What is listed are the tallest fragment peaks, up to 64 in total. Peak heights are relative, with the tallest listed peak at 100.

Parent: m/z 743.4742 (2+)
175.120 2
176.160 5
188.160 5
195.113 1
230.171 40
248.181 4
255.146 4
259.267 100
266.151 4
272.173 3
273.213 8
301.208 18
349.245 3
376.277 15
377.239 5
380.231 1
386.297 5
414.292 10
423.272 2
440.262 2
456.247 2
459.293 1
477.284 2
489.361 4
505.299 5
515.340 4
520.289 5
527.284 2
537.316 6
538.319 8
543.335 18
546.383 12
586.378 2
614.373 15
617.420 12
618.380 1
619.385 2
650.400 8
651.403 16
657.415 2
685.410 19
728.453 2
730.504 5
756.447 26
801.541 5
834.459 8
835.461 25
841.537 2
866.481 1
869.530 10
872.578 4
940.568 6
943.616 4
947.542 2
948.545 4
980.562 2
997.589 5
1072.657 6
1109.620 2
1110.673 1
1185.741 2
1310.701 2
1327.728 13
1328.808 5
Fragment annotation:
mz,ion
230.171,intact tag
273.213,a1
301.208,b1
376.277,y1
386.297,a2
414.292,b2
489.361,y2
515.340,a3
543.335,b3
546.383,y3
586.378,a4
614.373,b4
617.420,y4
657.415,a5
685.410,b5
728.453,a6
730.504,y5
756.447,b6
801.541,y6
841.537,a7
869.530,b7
872.578,y7
940.568,b8
943.616,y8
997.589,b9
1072.657,y9
1110.673,b10
1185.741,y10
Interpretation: (tmt)-AIEAAAIAGIK(tmt)
P(correct): 99%
Modified residues: a TMT 6/10/11-plex tag on the N-terminus and a TMT 6/10/11-plex tag on K11
Elemental formula: C62[13C]8H122N14[15N]2O18
Precursor mass error: +0.4 ppm
Intensity explained: 50%
Cleavages seen: 10 of 10
Protein: Uncharacterized sugar epimerase YhfK (yhfK, O07609)
Residues: 96-106
Protein's organism: Bacillus subtilis
Measured neutral mass: 1484.934 Da
Residues whose order the peaks leave open: none
Looks chimeric with: (tmt)-FQLTDIPPAPR/2 at m/z 742.43, with y1 175.120, y2 272.173, y4 440.262, b2 505.299, y5 537.316, b3 618.380, y6 650.400, b5 834.459, b6 947.542

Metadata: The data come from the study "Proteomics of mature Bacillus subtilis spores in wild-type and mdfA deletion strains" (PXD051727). Sample origin: Bacillus subtilis PY79. The sample: strain: PY79; material: mature spores; extract: high pH reversed-phase peptide fraction; fraction: 5. Digest: trypsin. Instrument = Orbitrap Fusion.